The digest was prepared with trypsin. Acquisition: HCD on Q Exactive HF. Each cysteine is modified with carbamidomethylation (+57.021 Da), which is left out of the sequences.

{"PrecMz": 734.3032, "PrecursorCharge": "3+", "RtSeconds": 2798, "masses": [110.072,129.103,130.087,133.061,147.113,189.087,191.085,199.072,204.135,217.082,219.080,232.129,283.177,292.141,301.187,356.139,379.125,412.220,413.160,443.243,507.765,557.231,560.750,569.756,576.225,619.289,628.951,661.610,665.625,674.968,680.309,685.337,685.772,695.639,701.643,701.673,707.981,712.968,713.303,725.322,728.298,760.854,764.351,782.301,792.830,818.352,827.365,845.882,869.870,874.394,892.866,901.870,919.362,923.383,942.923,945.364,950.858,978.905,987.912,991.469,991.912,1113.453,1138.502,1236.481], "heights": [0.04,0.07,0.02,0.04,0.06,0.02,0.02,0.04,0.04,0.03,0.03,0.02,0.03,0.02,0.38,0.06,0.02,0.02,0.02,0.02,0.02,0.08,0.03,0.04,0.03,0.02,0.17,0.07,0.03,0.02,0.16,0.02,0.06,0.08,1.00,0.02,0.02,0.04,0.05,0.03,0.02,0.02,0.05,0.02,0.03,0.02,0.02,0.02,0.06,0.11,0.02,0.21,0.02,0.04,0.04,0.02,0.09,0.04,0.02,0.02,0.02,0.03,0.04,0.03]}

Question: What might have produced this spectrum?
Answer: M(+15.99)AHGYGEES(+79.97)EEERGLEPGK
Chance of being right: 0.99
Other possibilities: none

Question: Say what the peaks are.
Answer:
- prec-H3PO4+++, 701.643
- y3, 301.187
- b16-H3PO4++, 901.870
- y16-H3PO4++, 874.394
- b16++, 950.858
- y1-H2O, 129.103
- y17+++, 661.610
- y1, 147.113
- b3, 356.139
- prec-CH4SO+++ 13C, 713.303
- y14-H3PO4++, 764.351
- y16++, 923.383
- imm H, 110.072
- y2, 204.135
- y17-H3PO4++, 942.923
- prec-CH4SO+++, 712.968
- b18-H3PO4++, 978.905
- y3-H2O, 283.177
- b5, 576.225
- b2, 219.080
- a2, 191.085
- y1-NH3, 130.087
- y9++, 507.765
- b3-CH4SO, 292.141
- y8++, 443.243
- y15-H3PO4++, 845.882
- prec-H2O+++, 728.298
- y4-H2O, 412.220
- y17++, 991.912
- b4, 413.160